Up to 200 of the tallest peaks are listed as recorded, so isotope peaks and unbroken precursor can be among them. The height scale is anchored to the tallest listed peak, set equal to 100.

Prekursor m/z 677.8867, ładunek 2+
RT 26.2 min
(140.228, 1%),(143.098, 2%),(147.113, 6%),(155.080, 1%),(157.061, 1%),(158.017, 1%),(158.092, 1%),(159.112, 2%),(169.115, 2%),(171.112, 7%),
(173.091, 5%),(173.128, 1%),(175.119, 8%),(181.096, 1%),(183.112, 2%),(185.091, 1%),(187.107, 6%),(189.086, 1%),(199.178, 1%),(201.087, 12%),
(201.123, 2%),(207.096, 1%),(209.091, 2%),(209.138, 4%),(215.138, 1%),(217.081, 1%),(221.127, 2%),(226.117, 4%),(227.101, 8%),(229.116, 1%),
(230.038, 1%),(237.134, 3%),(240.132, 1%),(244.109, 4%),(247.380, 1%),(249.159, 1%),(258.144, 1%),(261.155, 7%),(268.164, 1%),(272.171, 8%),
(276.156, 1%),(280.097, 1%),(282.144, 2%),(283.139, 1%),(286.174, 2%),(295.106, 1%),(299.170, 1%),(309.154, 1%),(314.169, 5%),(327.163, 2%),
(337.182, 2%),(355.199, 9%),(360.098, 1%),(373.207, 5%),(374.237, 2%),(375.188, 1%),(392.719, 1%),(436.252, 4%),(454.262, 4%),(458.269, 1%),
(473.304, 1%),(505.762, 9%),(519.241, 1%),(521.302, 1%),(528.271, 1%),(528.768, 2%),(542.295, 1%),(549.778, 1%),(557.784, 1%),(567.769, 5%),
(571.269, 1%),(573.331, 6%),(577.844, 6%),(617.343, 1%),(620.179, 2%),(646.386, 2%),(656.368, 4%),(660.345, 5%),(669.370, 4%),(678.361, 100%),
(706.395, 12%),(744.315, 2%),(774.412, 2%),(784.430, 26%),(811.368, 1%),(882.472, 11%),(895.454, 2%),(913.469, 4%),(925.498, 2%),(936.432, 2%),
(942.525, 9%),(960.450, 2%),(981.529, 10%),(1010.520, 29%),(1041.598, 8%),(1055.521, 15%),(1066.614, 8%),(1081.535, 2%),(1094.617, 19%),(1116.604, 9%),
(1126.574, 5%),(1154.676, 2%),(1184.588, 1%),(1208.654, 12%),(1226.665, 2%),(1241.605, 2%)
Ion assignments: y1+ +K = 147.113, y2+ +N = 261.155, y3+ +L = 374.237, y4+ +V = 473.304, y8+ = 942.525, y9+ +V = 1041.598, y9++ = 521.302, y10+ +I = 1154.676, y10++ = 577.844, b2+ +AE = 201.087, b3+ +I = 314.169, b6+ +VSR = 656.368, b9+ +PEV = 981.529, b10+ +L = 1094.617, b11+ +N = 1208.654, y8-NH3+ = 925.498, a2+ = 173.091, a3+ = 286.174, a10+ = 1066.614, prec-NH3++ = 669.370
Candidates:
- AEIVSRPEVLNK, very strong
Mods: none
Monoisotopic mass: 1353.7616 Da
Matched intensity: 24%
Measured neutral mass: 1353.759 Da
Cleavage: one end was not made by the enzyme
Residues whose order the peaks leave open: A1-E2, S5-R6, P7-E8

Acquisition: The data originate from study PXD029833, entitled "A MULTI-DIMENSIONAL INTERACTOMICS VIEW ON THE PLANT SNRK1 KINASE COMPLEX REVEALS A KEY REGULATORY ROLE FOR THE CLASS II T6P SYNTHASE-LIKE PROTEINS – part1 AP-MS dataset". Biological source: Arabidopsis thaliana. Digest: trypsin.